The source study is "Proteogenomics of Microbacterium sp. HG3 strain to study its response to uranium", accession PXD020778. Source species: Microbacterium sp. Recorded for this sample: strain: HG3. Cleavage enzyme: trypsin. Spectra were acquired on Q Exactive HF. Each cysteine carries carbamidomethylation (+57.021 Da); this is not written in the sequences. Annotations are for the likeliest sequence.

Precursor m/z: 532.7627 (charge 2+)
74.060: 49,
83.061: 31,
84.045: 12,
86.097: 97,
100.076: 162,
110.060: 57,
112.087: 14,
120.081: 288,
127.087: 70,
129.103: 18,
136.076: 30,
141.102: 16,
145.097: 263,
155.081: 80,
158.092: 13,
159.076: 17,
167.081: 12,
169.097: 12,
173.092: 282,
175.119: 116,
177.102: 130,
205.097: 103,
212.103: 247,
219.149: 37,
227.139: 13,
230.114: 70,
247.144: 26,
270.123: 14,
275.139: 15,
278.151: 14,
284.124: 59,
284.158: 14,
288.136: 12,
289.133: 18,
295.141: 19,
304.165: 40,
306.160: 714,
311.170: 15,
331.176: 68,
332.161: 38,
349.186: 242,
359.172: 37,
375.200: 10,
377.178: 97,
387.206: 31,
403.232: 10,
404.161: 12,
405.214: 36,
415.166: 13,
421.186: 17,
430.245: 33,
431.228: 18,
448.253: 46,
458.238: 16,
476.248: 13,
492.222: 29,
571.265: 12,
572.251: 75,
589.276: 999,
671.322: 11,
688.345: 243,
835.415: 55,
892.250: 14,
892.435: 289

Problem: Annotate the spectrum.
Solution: {"175.119": "y1", "306.160": "y2", "421.186": "y3", "492.222": "y4", "589.276": "y5", "295.141": "y5(2+)", "688.345": "y6", "835.415": "y7", "892.435": "y8", "173.092": "b2", "230.114": "b3", "377.178": "b4", "476.248": "b5", "158.092": "y1-17", "289.133": "y2-17", "404.161": "y3-17", "571.265": "y5-18", "572.251": "y5-17", "671.322": "y6-17", "155.081": "b2-18", "212.103": "b3-18", "359.172": "b4-18", "458.238": "b5-18", "145.097": "a2", "349.186": "a4", "448.253": "a5", "141.102": "internal PA-28", "159.076": "internal TG", "169.097": "internal PA", "177.102": "internal GF-28", "205.097": "internal GF", "219.149": "internal FV-28", "247.144": "internal FV", "284.124": "internal PAD", "304.165": "internal GFV", "405.214": "internal TGFV", "415.166": "internal PADM", "74.060": "imm T", "112.087": "imm R-17", "120.081": "imm F"}

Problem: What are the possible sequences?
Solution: ATGFVPADMR, very high

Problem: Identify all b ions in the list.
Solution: b2, b3, b4 and b5.

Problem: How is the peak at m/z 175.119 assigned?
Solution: Peak m/z 175.119 -> y1: the last residue (R), charge 1+.

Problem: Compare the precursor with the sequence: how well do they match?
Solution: Expected m/z 532.7633; deviation -1.1 ppm.

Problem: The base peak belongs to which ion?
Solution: The peak at m/z 589.276 is assigned to y5, which represents the last 5 residues (PADMR), charge 1+.